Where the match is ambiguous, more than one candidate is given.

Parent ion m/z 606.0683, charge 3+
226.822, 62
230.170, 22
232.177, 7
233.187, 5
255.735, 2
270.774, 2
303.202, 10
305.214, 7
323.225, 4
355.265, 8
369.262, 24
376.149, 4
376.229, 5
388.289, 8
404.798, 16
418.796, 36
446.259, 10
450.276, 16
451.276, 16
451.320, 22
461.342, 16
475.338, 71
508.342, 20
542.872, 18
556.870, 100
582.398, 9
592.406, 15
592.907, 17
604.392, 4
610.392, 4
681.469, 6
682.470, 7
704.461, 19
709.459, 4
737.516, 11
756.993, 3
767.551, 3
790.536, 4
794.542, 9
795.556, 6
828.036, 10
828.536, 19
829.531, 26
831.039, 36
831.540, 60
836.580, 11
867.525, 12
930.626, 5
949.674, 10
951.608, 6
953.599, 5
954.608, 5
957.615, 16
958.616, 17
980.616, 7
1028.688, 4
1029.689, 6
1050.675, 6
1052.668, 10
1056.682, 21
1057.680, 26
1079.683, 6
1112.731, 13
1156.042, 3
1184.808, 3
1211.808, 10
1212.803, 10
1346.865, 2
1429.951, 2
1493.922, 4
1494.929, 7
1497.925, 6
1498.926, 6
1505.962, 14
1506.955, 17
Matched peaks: y3^2 303.202; whole tag 305.214; b1^2 369.262; b2^2 418.796; y1 451.320; b3^2 475.338; y2 508.342; b4^2 556.870; y4 704.461; b1 737.516; b2 836.580; y5 867.525; b3 949.674; y6 980.616; y7 1079.683; b4 1112.731; b5 1211.808; b5 isotope 1212.803
Leading candidate: (tmtpro)-K(tmtpro)VIYVPGK(tmtpro) (confidence 0.99)
Modifications: a TMTpro tag on the N-terminus, a TMTpro tag on K1 and a TMTpro tag on K8
Molecular formula: C68[13C]21H149N13[15N]6O19
Theoretical neutral mass: 1815.1804 Da
Mass error: +1.5 ppm
Intensity explained: 38%
Backbone bonds with an ion: 7 of 7
Order taken from the database: none

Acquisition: Digest: trypsin. MS/MS acquired on Orbitrap Fusion Lumos.